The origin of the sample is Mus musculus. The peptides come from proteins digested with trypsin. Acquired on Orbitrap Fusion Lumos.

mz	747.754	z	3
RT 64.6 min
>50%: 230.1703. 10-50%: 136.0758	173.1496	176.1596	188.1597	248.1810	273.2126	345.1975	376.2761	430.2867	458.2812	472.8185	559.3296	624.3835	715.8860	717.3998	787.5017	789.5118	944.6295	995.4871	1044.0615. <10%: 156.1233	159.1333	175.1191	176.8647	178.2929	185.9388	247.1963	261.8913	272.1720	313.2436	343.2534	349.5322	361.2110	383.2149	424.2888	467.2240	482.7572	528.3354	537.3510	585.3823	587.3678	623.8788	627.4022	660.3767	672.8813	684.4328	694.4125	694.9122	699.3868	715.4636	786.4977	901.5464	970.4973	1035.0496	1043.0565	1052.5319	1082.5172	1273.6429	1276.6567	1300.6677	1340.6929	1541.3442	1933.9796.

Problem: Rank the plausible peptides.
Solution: [TMT6plex]-DITTGYDSSQPNK[TMT6plex]K[TMT6plex] (99%)

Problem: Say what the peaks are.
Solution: 230.1703 = cleaved tag, 345.1975 = b1, 944.6295 = y4, 376.2761 = y1, 472.8185 = y4^2+, 995.4871 = b7, 559.3296 = b3, 717.3998 = b5, 430.2867 = a2, 458.2812 = b2, 136.0758 = Y immonium, 624.3835 = y7^2+ isotope, 699.3868 = b5-H2O, 660.3767 = b4, 623.8788 = y7^2+, 1082.5172 = b8, 672.8813 = y8-NH3^2+, 424.2888 = y3^2+, 528.3354 = y5-NH3^2+

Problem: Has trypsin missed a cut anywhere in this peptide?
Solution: 1 found, after K13.

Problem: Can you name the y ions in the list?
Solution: y1, y3, y4 and y7.